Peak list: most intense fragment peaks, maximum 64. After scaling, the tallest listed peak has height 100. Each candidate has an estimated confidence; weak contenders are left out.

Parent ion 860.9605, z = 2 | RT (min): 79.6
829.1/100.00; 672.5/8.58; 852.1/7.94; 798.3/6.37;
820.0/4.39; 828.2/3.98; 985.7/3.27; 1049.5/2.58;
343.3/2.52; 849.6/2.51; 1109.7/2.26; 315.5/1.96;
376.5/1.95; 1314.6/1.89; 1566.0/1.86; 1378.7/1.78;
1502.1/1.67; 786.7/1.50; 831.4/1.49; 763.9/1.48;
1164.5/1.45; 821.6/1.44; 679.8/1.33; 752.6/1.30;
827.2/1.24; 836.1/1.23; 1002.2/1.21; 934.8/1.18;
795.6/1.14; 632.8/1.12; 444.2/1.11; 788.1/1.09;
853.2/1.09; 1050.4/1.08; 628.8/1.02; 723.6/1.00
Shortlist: {"(tmt)-ITLDC(mmts)IM(ox)TYK(tmt)": "high"}
Modified residues: a TMT 6/10/11-plex tag on the N-terminus, methylthio (MMTS) blocking on C5, oxidation on M7 and a TMT 6/10/11-plex tag on K10
Calculated monoisotopic mass: 1719.9015 Da
Backbone bonds with an ion: 2 of 9
From protein: Small subunit processome component 20 homolog (UTP20, O75691)
Location: 955-964
Protein's organism: Homo sapiens
Precursor neutral mass: 1719.906 Da
Annotated peaks: 1049.5 -> y6, 343.3 -> b1, 672.5 -> b4, 852.1 -> prec-H2O^2, 1050.4 -> y6+i

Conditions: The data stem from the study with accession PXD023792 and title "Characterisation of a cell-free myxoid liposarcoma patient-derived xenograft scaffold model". Sample organism: Homo sapiens. Sample conditions: material: decellularised tumour scaffold; clinical group: myxoid liposarcoma. Cleavage enzyme: trypsin. Instrument: Orbitrap Fusion, CID. Low-resolution MS/MS; allow 0.5 m/z on fragment masses.